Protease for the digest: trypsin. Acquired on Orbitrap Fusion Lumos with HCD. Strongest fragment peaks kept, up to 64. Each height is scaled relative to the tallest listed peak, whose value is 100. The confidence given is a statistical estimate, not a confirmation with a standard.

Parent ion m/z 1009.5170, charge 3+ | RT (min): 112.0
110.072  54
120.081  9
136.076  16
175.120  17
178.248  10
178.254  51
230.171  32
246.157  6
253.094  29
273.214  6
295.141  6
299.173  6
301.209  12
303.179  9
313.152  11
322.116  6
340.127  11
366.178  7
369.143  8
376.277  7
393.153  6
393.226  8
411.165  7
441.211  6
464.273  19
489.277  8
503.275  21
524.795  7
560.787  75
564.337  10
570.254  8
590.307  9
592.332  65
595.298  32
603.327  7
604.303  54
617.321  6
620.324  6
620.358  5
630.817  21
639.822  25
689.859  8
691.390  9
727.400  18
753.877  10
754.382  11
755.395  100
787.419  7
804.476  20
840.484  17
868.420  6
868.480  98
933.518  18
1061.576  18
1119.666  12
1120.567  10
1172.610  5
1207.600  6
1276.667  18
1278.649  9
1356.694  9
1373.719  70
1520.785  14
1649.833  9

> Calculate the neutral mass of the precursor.
The expression (m/z − 1.00728) × 3 evaluates to 3025.529 Da.

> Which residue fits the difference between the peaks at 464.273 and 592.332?
Observed 128.059, residue mass 128.059, matched to glutamine (Q).

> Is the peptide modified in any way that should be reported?
Yes, list a TMT 6/10/11-plex tag on the N-terminus.

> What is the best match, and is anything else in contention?
(tmt)-AYQYLHDSAVEFPSQQELANIFAR - 99%

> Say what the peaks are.
110.072 immonium H | 120.081 immonium F | 136.076 immonium Y | 175.120 y1 | 230.171 intact tag | 246.157 y2 | 253.094 internal HD | 273.214 a1 | 295.141 internal PSQ-H2O | 299.173 internal LAN | 301.209 b1 | 313.152 internal PSQ | 322.116 internal HDS-H2O | 340.127 internal HDS | 366.178 internal LHD | 393.226 y3 | 411.165 internal HDSA | 441.211 internal PSQQ | 464.273 b2 | 503.275 b6²⁺ | 560.787 b7²⁺ | 564.337 a3 | 570.254 internal PSQQE | 592.332 b3 | 595.298 b8-H2O²⁺ | 603.327 y5-NH3 | 604.303 b8²⁺ | 620.358 y5 | 630.817 b9-H2O²⁺ | 639.822 b9²⁺ | 691.390 y6 | 727.400 a4 | 753.877 b11²⁺ | 754.382 b11²⁺ iso1 | 755.395 b4 | 804.476 y7 | 840.484 a5 | 868.480 b5 | 933.518 y8 | 1061.576 y9 | 1120.567 b7 | 1172.610 y10-NH3 | 1207.600 b8 | 1276.667 y11 | 1356.694 y12-NH3 | 1373.719 y12 | 1520.785 y13 | 1649.833 y14

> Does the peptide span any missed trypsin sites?
Missed cleavages: none.